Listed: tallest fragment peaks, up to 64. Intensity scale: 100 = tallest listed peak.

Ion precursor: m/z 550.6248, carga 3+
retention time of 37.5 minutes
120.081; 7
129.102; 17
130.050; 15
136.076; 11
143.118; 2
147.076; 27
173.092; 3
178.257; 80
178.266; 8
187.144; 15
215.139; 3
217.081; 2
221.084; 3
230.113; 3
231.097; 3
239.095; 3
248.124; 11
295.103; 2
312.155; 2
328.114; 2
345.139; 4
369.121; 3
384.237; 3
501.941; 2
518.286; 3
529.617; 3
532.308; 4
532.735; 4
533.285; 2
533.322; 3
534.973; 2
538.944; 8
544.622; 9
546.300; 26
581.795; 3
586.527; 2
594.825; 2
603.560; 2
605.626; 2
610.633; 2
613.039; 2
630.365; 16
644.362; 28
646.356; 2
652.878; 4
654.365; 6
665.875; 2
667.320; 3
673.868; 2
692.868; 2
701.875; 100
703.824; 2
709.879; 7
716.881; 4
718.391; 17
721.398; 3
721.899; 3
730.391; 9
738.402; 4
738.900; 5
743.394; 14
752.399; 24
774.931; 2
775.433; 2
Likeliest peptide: VTSLRRSGSFPVDTQ (highly likely)
Monoisotopic mass: 1648.8533 Da | Precursor mass error: -0.4 ppm | Backbone bonds with an ion: 5 of 14 | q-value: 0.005 | Precursor neutral mass: 1648.853 Da
What each peak is:
701.875 → b13²⁺
644.362 → b12²⁺
147.076 → y1
546.300 → b10²⁺
752.399 → b14²⁺
130.050 → y1-NH3
743.394 → b14-H2O²⁺
248.124 → y2
544.622 → precursor-H2O³⁺
120.081 → imm. F
345.139 → y3-H2O
231.097 → y2-NH3
230.113 → y2-H2O
594.825 → b11²⁺
312.155 → int(PVD)
217.081 → int(DT)
692.868 → b13-H2O²⁺

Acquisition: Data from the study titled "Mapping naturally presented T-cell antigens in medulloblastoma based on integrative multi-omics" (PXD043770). The sample analysed here came from Homo sapiens. Sample conditions: material: brain tumor tissue; clinical group: medulloblastoma; extract: HLA class II immunoprecipitation (Tü39 and L243). Protease treatment was omitted before the peptides were measured. Spectra were recorded on Orbitrap Fusion Lumos using HCD fragmentation.